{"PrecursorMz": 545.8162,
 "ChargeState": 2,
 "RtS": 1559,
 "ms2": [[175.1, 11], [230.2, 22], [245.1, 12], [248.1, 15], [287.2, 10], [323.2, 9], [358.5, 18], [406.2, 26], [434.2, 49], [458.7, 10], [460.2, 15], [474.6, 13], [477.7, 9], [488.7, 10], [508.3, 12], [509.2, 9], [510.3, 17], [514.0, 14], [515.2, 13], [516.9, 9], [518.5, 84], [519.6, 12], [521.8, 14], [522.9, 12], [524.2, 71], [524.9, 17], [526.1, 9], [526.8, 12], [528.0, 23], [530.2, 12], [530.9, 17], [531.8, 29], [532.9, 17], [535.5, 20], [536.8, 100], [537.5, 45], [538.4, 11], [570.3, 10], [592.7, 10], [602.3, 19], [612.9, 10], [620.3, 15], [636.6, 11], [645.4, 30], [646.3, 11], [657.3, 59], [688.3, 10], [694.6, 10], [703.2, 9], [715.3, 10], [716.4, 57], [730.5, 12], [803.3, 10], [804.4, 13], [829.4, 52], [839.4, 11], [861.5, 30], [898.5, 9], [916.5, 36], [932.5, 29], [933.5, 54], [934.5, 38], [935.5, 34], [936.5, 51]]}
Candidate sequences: {"[+229.1629]-GFPNALSR": "99%"}
Modified residues: a TMT 6/10/11-plex tag on the N-terminus
Calculated monoisotopic mass: 1089.6134 Da
Explained intensity: 33%
Bond coverage: 6 of 7
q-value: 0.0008
Protein match: Gamma-tubulin complex component 3 (Tubgcp3, P58854)
Position in protein: 219-226
Species: Mus musculus
Measured neutral mass: 1089.618 Da
Residues the ladder does not order: P3-N4
Identified fragments: 175.1: y1, 657.3: y6, 804.4: y7, 287.2: b1, 434.2: b2, 645.4: b4, 716.4: b5, 829.4: b6, 916.5: b7, 245.1: y2-NH3, 898.5: b7-H2O, 406.2: a2, 536.8: prec-H2O(2+), 646.3: b4 13C

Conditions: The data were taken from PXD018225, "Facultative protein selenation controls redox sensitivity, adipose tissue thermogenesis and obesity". Sample: Mus musculus. Protease used: trypsin. The spectra come from LTQ Orbitrap Velos, and fragmentation was by CID. Low-resolution MS/MS; allow 0.5 m/z on fragment masses.